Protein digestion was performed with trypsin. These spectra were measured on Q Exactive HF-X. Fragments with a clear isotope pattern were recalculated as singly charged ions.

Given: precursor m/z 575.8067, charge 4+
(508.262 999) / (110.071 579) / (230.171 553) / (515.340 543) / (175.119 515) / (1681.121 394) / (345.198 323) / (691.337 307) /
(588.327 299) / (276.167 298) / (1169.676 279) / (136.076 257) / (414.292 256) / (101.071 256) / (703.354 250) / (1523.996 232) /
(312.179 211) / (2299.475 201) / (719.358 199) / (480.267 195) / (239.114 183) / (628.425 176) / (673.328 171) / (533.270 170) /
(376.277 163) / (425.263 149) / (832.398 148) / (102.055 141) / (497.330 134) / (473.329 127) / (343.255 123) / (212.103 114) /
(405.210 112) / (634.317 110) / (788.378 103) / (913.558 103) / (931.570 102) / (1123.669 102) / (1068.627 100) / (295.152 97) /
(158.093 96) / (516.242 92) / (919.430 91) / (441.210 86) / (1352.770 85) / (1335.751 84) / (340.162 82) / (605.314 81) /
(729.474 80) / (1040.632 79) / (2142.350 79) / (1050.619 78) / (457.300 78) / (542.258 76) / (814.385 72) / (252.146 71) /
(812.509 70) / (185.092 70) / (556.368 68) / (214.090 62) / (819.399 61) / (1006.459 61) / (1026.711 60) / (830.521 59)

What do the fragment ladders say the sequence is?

The precursor at m/z 575.8067 with charge 4+ has a neutral mass of 2299.198 Da.

Take water plus a proton (19.018) as the start and read the y series from the C-terminus:
y1 175.119: +156.101 = R
y2 276.167: +101.048 = T
y3 405.210: +129.043 = E
y4 533.270: +128.060 = Q
y5 634.317: +101.047 = T
y6 691.337: +57.020 = G
y7 819.399: +128.062 = Q
Last y ion to MH+: 1480.81 = a gap that this step does not resolve

b series, read from the N-terminus, beginning at a proton (1.007):
b1 343.255: +342.248 = L/I with the terminal +229.16
b2 414.292: +71.037 = A
b3 515.340: +101.048 = T
b4 628.425: +113.085 = L/I
b5 729.474: +101.049 = T
b6 830.521: +101.047 = T
b7 931.570: +101.049 = T
b8 1068.627: +137.057 = H
b9 1169.676: +101.049 = T

Between the cleavages of b 1169.676 and y 819.399, by the precursor mass: 312.14 = a gap that this step does not resolve

What the steps support is [+229.1629]-LATLTTTHT[312.14]QGTQETR; they leave the rest open. Read L as L or I.

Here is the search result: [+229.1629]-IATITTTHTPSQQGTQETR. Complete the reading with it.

PSQ weighs 312.143, for the gap of 312.14.
Peptide mass: 2299.197 Da (calculated).

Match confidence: 99%
Fragment assignments: immonium Q 101.071; immonium E 102.055; immonium H 110.071; y1-NH3 158.093; y1 175.119; int(PS) 185.092; cleaved tag 230.171; int(TH) 239.114; y2 276.167; int(TTH) 340.162; b1 343.255; y3 405.210; b2 414.292; int(TTTH) 441.210; b3-H2O 497.330; b3 515.340; y4-NH3 516.242; y4 533.270; b4 628.425; y5 634.317; y6-H2O 673.328; y6 691.337; b5 729.474; b6-H2O 812.509; y7 819.399; b6 830.521; b7-H2O 913.558; b7 931.570; a8 1040.632; b8-H2O 1050.619; b8 1068.627; b9 1169.676; b11-H2O 1335.751